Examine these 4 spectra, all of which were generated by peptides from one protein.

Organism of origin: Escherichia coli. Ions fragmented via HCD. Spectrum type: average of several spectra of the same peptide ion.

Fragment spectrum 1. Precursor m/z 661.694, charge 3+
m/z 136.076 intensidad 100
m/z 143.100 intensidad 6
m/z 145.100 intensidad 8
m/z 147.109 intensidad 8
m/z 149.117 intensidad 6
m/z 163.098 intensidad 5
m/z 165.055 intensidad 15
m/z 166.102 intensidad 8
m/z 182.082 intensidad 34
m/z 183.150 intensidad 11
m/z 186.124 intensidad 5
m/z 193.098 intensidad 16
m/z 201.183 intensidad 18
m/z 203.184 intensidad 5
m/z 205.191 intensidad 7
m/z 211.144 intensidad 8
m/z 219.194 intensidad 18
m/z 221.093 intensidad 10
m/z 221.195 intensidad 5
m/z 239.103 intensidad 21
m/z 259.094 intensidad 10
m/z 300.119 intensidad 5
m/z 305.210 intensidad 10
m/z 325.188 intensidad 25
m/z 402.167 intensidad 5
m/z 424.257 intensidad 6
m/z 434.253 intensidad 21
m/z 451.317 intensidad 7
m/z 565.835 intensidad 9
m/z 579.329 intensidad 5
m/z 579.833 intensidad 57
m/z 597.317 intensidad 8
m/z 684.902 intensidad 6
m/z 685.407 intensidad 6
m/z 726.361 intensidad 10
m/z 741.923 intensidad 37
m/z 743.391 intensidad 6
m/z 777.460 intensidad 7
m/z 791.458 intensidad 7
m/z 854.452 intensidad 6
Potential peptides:
1) (itraq8)-EYEK(itraq8)PLNVYGY, probability 99%
Fragment ions: 182.082 -> y1; 239.103 -> y2; 402.167 -> y3; 434.253 -> b1; 597.317 -> b2; 726.361 -> b3; 579.833 -> b4++; 684.902 -> b6++; 741.923 -> b7++; 791.458 -> b8++; 221.093 -> y2-H2O; 183.150 -> int. PL-CO; 211.144 -> int. PL; 325.188 -> int. PLN; 424.257 -> int. PLNV; 136.076 -> imm. Y; 305.210 -> intact tag; 685.407 -> b6++ isotope

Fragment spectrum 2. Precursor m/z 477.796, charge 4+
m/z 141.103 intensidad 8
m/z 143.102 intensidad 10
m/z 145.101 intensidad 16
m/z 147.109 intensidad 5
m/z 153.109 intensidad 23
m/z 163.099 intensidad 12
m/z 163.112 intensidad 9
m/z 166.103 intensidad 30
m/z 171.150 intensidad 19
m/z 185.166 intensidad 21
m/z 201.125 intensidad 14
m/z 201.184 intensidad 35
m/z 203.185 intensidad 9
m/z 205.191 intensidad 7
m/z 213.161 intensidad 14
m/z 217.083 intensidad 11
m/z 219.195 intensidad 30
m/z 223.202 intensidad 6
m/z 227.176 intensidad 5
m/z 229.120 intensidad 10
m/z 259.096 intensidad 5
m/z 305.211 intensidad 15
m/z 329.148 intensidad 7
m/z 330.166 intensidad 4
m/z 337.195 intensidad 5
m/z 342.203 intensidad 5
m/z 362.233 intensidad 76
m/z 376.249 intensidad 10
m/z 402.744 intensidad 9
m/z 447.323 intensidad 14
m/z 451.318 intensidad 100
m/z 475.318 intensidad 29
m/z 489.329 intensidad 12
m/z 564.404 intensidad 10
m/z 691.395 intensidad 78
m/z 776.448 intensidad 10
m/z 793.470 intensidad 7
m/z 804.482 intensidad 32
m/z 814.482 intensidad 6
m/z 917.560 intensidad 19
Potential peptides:
1) (itraq8)-GITDILVVDNLK(itraq8), probability 99%
Fragment ions: 451.318 -> y1; 564.404 -> y2; 793.470 -> y4; 362.233 -> b1; 475.318 -> b2; 691.395 -> b4; 804.482 -> b5; 917.560 -> b6; 776.448 -> y4-NH3; 447.323 -> a2; 185.166 -> int. LV-CO; 201.125 -> int. DI-CO; 213.161 -> int. LV; 217.083 -> int. TD; 227.176 -> int. IL; 229.120 -> int. DI; 329.148 -> int. VDN; 330.166 -> int. ITD; 342.203 -> int. DIL; 305.211 -> intact tag

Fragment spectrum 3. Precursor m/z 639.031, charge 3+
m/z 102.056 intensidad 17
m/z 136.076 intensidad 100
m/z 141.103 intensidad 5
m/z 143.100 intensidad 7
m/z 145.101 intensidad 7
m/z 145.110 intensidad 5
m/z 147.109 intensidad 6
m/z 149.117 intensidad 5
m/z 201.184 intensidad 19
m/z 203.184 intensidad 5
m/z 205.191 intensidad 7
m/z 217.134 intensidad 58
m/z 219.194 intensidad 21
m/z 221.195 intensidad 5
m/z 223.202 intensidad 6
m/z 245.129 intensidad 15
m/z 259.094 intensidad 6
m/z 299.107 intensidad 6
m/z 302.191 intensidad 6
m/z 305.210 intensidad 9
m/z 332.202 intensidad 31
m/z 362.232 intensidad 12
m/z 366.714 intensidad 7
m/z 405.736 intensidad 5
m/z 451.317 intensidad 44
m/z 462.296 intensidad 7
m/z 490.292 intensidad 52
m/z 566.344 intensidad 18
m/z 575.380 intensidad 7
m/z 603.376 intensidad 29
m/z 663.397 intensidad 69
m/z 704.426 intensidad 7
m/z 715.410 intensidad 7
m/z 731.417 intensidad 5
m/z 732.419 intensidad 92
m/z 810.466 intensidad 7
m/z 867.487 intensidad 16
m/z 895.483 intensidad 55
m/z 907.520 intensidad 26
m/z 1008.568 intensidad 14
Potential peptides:
1) (itraq8)-GQIEYIPFPDK(itraq8), probability 99%
Fragment ions: 451.317 -> y1; 566.344 -> y2; 663.397 -> y3; 332.202 -> y3++; 810.466 -> y4; 405.736 -> y4++; 907.520 -> y5; 362.232 -> b1; 490.292 -> b2; 603.376 -> b3; 732.419 -> b4; 895.483 -> b5; 1008.568 -> b6; 462.296 -> a2; 575.380 -> a3; 704.426 -> a4; 867.487 -> a5; 217.134 -> int. PF-CO; 245.129 -> int. PF; 102.056 -> imm. E; 136.076 -> imm. Y; 305.210 -> intact tag

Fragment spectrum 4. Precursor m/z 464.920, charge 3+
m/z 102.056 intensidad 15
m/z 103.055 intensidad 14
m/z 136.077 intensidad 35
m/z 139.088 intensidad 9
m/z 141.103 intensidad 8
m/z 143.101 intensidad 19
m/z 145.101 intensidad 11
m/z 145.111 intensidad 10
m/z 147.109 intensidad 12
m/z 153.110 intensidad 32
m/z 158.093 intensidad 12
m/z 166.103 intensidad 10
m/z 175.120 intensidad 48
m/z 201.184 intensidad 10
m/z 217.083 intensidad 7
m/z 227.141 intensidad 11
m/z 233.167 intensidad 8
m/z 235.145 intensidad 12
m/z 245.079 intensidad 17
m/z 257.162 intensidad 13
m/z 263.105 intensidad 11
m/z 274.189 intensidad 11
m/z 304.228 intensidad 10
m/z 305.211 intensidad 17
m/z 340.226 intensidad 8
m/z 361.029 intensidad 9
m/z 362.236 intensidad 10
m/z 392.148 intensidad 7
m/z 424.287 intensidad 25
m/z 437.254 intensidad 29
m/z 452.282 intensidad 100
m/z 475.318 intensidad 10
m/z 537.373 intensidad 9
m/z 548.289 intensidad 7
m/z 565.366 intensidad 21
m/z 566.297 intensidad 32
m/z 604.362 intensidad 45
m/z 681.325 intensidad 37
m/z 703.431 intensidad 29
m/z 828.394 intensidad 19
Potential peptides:
1) (itraq8)-FLFDEYVR, probability 99%
Fragment ions: 175.120 -> y1; 274.189 -> y2; 437.254 -> y3; 566.297 -> y4; 681.325 -> y5; 828.394 -> y6; 452.282 -> b1; 565.366 -> b2; 158.093 -> y1-NH3; 257.162 -> y2-NH3; 548.289 -> y4-H2O; 424.287 -> a1; 537.373 -> a2; 217.083 -> int. DE-CO; 245.079 -> int. DE; 263.105 -> int. FD; 392.148 -> int. FDE; 102.056 -> imm. E; 136.077 -> imm. Y; 305.211 -> intact tag

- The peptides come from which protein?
  ADP-L-glycero-D-manno-heptose-6-epimerase (hldD, P67910).

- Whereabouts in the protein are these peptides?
  GITDILVVDNLK (23-34), EYEKPLNVYGY (132-142), FLFDEYVR (145-152), GQIEYIPFPDK (257-267).

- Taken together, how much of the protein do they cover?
  Coverage: 42 of 310 residues, 14%.